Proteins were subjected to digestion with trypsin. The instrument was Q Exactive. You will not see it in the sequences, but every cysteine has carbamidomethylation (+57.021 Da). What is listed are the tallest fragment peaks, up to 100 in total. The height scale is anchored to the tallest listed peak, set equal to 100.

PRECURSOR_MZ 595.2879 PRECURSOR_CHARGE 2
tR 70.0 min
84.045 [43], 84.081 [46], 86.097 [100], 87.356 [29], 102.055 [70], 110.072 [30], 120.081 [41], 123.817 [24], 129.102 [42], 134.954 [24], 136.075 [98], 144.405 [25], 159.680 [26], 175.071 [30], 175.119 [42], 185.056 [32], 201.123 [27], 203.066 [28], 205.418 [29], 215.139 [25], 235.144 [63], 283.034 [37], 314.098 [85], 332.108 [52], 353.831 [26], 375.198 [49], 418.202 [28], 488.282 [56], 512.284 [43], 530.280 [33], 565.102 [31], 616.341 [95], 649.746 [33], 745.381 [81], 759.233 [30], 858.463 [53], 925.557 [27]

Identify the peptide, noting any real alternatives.
DSELEQLAER
Confidence: 99%

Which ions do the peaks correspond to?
[(175.119, "y1 +R"), (375.198, "y3 +AE"), (488.282, "y4 +L"), (616.341, "y5 +Q"), (745.381, "y6 +E"), (858.463, "y7 +L"), (203.066, "b2 +DS"), (332.108, "b3 +E"), (185.056, "b2-H2O"), (314.098, "b3-H2O"), (175.071, "a2"), (84.045, "E-H2O immonium"), (86.097, "L/I immonium"), (102.055, "E immonium")]

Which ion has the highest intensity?
The signal at m/z 86.097 is annotated L/I immonium: the immonium ion of leucine or isoleucine.

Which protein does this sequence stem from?
non-specific serine/threonine protein kinase (TP53RK, A0A671YH52), residues 117 to 126.

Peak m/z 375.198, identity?
It is y3 at m/z 375.198: the last 3 residues (AER), charge 1+.